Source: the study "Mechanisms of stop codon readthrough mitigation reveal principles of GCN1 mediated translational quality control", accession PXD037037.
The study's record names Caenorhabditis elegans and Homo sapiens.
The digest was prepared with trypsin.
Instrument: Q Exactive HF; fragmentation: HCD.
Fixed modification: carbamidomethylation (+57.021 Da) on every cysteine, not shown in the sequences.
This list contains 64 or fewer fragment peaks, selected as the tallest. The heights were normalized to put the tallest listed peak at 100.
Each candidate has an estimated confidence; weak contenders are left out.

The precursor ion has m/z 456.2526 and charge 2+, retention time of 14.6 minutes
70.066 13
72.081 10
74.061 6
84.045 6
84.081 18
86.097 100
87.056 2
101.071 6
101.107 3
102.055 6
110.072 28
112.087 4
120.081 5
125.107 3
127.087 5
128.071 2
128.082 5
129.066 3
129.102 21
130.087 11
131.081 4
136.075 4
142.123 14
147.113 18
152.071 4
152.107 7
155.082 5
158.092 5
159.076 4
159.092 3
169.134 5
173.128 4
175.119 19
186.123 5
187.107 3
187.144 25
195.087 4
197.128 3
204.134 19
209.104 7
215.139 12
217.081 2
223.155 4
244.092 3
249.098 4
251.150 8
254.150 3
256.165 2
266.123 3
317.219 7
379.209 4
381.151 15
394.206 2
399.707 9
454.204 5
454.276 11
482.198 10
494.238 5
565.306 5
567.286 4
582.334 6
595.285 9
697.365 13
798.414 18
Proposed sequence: LTDQHLGK
Confidence: firm, 99%
Modifications: none
Monoisotopic mass: 910.4872 Da
Cleavages seen: 7 of 7
Species: Caenorhabditis elegans
Neutral mass: 910.491 Da
Peak identities: 74.061 Imm-T, 84.045 Imm-Q-NH3, 84.081 Imm-K-NH3, 86.097 Imm-L/I, 101.071 Imm-Q, 101.107 Imm-K, 110.072 Imm-H, 129.102 y1-H2O, 130.087 y1-NH3, 147.113 y1, 186.123 y2-H2O, 187.107 y2-NH3, 187.144 a2, 197.128 b2-H2O, 204.134 y2, 215.139 b2, 217.081 internal TD, 223.155 internal HL-CO, 244.092 internal DQ, 251.150 internal HL, 266.123 internal QH, 317.219 y3, 379.209 internal QHL, 381.151 internal DQH, 399.707 y7^2+, 454.276 y4, 482.198 internal TDQH, 494.238 internal DQHL, 565.306 y5-NH3, 567.286 a5, 582.334 y5, 595.285 b5, 697.365 y6, 798.414 y7